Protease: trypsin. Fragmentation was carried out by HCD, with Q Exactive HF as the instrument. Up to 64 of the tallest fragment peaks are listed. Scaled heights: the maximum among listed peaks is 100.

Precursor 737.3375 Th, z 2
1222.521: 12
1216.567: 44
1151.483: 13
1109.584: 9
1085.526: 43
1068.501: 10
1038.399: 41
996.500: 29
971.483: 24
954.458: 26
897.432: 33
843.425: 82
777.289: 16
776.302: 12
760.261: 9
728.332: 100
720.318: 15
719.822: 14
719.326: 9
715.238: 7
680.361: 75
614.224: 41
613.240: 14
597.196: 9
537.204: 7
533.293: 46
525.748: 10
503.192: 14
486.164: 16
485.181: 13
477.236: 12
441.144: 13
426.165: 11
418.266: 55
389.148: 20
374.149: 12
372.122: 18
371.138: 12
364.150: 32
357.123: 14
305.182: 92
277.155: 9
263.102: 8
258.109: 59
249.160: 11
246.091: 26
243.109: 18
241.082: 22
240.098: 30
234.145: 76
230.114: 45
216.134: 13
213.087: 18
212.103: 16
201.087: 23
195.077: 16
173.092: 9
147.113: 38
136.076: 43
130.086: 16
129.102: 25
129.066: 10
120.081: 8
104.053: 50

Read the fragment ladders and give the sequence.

Given a precursor m/z of 737.3375 and a charge of 2+, the neutral mass equals 1472.660 Da.

The y ladder begins at 19.018 (water plus a proton) and is read from the C-terminus:
y1 147.113: +128.095 = K
y2 234.145: +87.032 = S
y3 305.182: +71.037 = A
y4 418.266: +113.084 = L/I
y5 533.293: +115.027 = D
y6 680.361: +147.068 = F
y7 843.425: +163.064 = Y
y8 971.483: +128.058 = Q
y9 1085.526: +114.043 = N
y10 1216.567: +131.041 = M
Final y -> MH+: 257.10 = possibly A + W, or C(+57.02) + P, or E + Q

b series read N-terminus first; origin at a proton (1.007):
b2 258.109: +257.102 = possibly A + W, or C(+57.02) + P, or E + Q
b3 389.148: +131.039 = M
b4 503.192: +114.044 = N

Together the steps give <gap 257.102>MNQYFDLASK, with each open stretch written as its mass. Any L could be I.

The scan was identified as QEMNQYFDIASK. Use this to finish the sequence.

257.102 Da is QE, whose residues add up to 257.101.
The peptide's calculated mass is 1472.661 Da.

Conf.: near certain, 99%
Peak assignments:
m/z 104.053: immonium M
m/z 120.081: immonium F
m/z 129.102: y1-H2O
m/z 130.086: y1-NH3
m/z 136.076: immonium Y
m/z 147.113: y1
m/z 216.134: y2-H2O
m/z 230.114: a2
m/z 234.145: y2
m/z 240.098: b2-H2O
m/z 241.082: b2-NH3
m/z 243.109: int NQ
m/z 246.091: int MN
m/z 258.109: b2
m/z 263.102: int FD
m/z 305.182: y3
m/z 371.138: b3-H2O
m/z 372.122: b3-NH3
m/z 374.149: int MNQ
m/z 389.148: b3
m/z 418.266: y4
m/z 426.165: int YFD
m/z 477.236: y8-H2O++
m/z 485.181: b4-H2O
m/z 486.164: b4-NH3
m/z 503.192: b4
m/z 533.293: y5
m/z 613.240: b5-H2O
m/z 614.224: b5-NH3
m/z 680.361: y6
m/z 728.332: p-H2O++
m/z 776.302: b6-H2O
m/z 777.289: b6-NH3
m/z 843.425: y7
m/z 954.458: y8-NH3
m/z 971.483: y8
m/z 1038.399: b8-H2O
m/z 1068.501: y9-NH3
m/z 1085.526: y9
m/z 1151.483: b9-H2O
m/z 1216.567: y10
m/z 1222.521: b10-H2O
Probably co-isolated: AEYLVSYDNLSAK, 2+, precursor 736.87. Ions: b2 201.087, b3 364.150, y8 897.432, y9 996.500, y10 1109.584